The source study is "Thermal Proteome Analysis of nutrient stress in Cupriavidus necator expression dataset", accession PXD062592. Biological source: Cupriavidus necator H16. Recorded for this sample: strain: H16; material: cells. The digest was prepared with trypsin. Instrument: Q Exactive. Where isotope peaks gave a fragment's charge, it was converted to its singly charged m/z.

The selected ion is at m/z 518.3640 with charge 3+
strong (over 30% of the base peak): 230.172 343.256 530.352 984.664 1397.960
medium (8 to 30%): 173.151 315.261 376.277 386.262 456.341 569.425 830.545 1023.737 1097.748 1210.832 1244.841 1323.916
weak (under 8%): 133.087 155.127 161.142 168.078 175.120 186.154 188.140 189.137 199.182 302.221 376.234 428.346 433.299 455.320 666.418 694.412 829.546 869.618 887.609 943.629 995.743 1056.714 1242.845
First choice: [TMT6plex]-IILPK[TMT6plex]PGK[TMT6plex] - 0.99
PTMs: a TMT 6/10/11-plex tag on the N-terminus, a TMT 6/10/11-plex tag on K5 and a TMT 6/10/11-plex tag on K8; Chemical formula: C66[13C]12H136N13[15N]3O15; Theoretical neutral mass: 1552.0685 Da; Explained intensity: 59%; Protein match: NADP-dependent oxidoreductase (H16_A1533, Q0KBF6); Location: 141-148; Observed mass: 1552.070 Da
Fragment annotation:
230.172 → cleaved tag
315.261 → a1
343.256 → b1
376.277 → y1
428.346 → a2
433.299 → y2
455.320 → internal-PK[TMT6plex]
456.341 → b2
530.352 → y3
569.425 → b3
887.609 → y4
984.664 → y5
995.743 → a5
1023.737 → b5
1097.748 → y6
1210.832 → y7